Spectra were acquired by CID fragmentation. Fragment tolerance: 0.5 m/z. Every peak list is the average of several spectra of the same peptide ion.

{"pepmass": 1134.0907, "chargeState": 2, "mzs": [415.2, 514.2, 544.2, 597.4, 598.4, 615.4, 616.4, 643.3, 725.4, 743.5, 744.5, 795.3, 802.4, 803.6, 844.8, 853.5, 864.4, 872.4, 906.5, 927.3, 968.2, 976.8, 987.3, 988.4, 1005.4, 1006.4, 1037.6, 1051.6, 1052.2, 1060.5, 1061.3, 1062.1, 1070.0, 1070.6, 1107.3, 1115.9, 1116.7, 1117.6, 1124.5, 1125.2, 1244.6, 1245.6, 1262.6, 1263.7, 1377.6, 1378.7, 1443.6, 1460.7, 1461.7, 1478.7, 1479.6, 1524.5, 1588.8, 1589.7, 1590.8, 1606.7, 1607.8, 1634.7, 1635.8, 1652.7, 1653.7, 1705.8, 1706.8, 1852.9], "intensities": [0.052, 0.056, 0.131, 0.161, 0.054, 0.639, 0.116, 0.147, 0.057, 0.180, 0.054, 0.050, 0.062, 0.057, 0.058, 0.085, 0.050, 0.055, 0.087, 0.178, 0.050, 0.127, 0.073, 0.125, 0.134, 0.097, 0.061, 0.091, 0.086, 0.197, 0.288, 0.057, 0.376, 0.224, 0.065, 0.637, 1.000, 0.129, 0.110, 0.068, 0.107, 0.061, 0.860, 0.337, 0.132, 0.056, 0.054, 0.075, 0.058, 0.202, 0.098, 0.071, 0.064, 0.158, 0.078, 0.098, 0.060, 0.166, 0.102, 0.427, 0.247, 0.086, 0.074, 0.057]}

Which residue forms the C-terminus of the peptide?
K (lysine).

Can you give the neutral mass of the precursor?
It is 2266.167 Da, since (m/z − 1.00728) × 2 gives that value.

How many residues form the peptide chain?
Residue count: 20.

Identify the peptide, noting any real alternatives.
- ESVVFVQTDKPMYKPGQSVK, 0.99

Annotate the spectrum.
y6 at 615.4 | y7 at 743.5 | y8 at 906.5 | y9 at 1037.6 | y11 at 1262.6 | y12 at 1377.6 | y13 at 1478.7 | y14 at 1606.7 | y15 at 1705.8 | y15++ at 853.5 | y16 at 1852.9 | y16++ at 927.3 | y17++ at 976.8 | y19++ at 1070.0 | b4 at 415.2 | b9 at 1005.4 | b14 at 1652.7 | y7-H2O at 725.4 | y11-H2O at 1244.6 | y13-H2O at 1460.7 | y14-H2O at 1588.8 | y14-NH3 at 1589.7 | y19-H2O++ at 1060.5 | b5-H2O at 544.2 | b6-H2O at 643.3 | b8-H2O at 872.4 | b9-H2O at 987.3 | b9-NH3 at 988.4 | b14-H2O at 1634.7 | prec-H2O++ at 1125.2 | y6 isotope at 616.4 | y7 isotope at 744.5 | b9 isotope at 1006.4 | y11 isotope at 1263.7 | y12 isotope at 1378.7 | y13 isotope at 1479.6 | y14-NH3 isotope at 1590.8 | y14 isotope at 1607.8 | b14-H2O isotope at 1635.8 | b14 isotope at 1653.7 | y15 isotope at 1706.8

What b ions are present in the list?
b4, b9 and b14.